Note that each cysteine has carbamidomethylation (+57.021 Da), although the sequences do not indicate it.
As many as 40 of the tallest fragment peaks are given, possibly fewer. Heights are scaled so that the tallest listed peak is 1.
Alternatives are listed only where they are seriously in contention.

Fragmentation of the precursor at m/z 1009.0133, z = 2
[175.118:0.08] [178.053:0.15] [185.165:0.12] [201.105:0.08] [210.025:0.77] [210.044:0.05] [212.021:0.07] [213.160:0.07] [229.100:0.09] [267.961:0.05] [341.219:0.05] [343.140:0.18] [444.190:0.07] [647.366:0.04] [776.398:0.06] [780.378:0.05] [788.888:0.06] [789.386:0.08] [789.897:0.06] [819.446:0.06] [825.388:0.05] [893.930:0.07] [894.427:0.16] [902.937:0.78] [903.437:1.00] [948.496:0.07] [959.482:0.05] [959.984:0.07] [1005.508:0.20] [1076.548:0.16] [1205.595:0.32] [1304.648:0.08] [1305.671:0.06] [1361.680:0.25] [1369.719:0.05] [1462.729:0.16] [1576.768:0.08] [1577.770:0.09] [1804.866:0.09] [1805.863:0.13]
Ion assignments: 175.118 [y1], 185.165 [a2], 201.105 [internal-PM-CO], 213.160 [b2], 229.100 [internal-PM], 343.140 [internal-PMN], 444.190 [internal-PMNT], 647.366 [y5], 780.378 [y15-NH3++], 788.888 [y15++], 789.386 [y15++ isotope], 819.446 [y7], 893.930 [y17-H2O++], 894.427 [y17-NH3++], 902.937 [y17++], 903.437 [y17++ isotope], 948.496 [y8], 959.482 [y18++], 959.984 [y18++ isotope], 1005.508 [y9], 1076.548 [y10], 1205.595 [y11], 1304.648 [y12], 1361.680 [y13], 1462.729 [y14], 1576.768 [y15], 1577.770 [y15 isotope], 1804.866 [y17], 1805.863 [y17 isotope]
Rank 1: VLPMNTGVEAGETACKLAR (prob. 0.99)
Monoisotopic mass: 2016.0132 Da | Precursor neutral mass: 2016.012 Da

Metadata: Organisms in this study: Homo sapiens and Mus musculus. Proteolysis: trypsin. Instrument of acquisition: Q Exactive.